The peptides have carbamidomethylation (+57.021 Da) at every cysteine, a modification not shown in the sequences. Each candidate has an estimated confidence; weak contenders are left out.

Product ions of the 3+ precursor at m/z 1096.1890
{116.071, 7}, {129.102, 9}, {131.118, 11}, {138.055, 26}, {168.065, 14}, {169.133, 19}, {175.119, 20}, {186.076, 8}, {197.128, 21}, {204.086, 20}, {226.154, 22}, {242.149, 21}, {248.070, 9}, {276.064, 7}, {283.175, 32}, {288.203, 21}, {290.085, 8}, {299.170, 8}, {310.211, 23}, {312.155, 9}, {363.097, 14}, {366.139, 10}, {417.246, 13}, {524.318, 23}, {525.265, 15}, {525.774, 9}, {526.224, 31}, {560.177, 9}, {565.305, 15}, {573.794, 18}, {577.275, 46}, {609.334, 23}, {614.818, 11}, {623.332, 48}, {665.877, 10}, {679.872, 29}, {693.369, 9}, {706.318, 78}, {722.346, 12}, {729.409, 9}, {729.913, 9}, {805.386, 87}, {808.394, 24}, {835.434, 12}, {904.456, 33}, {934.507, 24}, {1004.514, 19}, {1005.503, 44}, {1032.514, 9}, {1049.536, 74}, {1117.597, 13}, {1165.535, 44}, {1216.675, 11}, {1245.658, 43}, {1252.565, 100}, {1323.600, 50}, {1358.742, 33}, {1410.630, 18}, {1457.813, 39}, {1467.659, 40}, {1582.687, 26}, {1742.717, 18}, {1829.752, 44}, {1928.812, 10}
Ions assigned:
169.13: PV-CO internal
175.12: y1
197.13: PV internal
226.15: PK internal
242.15: b2
248.07: SC internal
276.06: CD internal
283.18: GPK internal
288.20: y2
299.17: b3
310.21: PVL internal
312.16: DPV internal
363.10: SCD internal
417.25: y3
524.32: b5
526.22: PGQQD internal
573.79: b11++
577.28: y4
614.82: b12-NH3++
623.33: b12++
679.87: b13++
706.32: y5
729.41: b14++
729.91: b14++ isotope
805.39: y6
904.46: y7
934.51: b9
1005.50: y8
1032.51: b10-NH3
1049.54: b10
1165.54: y9
1245.66: b12
1252.57: y10
1323.60: y11
1358.74: b13
1410.63: y12
1457.81: b14
1467.66: y13
1582.69: y14
1742.72: y15
1829.75: y16
1928.81: y17
Proposed sequence: LQGPKPGQQDPVLVSCDGSASCTVVECELR
Confidence: 99%
Modifications: only the fixed ones
Calculated mass: 3285.5428 Da
Precursor mass error: +0.7 ppm
Cleavages seen: 24 of 29
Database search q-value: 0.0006
From protein: Integrin alpha-IIb (Itga2b, Q9QUM0)
Protein positions: 890-919
Peptide ends: one end was not made by the enzyme

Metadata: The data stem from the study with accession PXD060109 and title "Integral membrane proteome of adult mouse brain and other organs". Organism of origin: Mus musculus. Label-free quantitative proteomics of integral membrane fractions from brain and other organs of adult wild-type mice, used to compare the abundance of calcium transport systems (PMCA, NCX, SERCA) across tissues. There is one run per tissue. The sample: genotype: wild type; material: spleen; extract: integral membrane fraction (carbonate-extracted); time: adult. Enzyme: trypsin.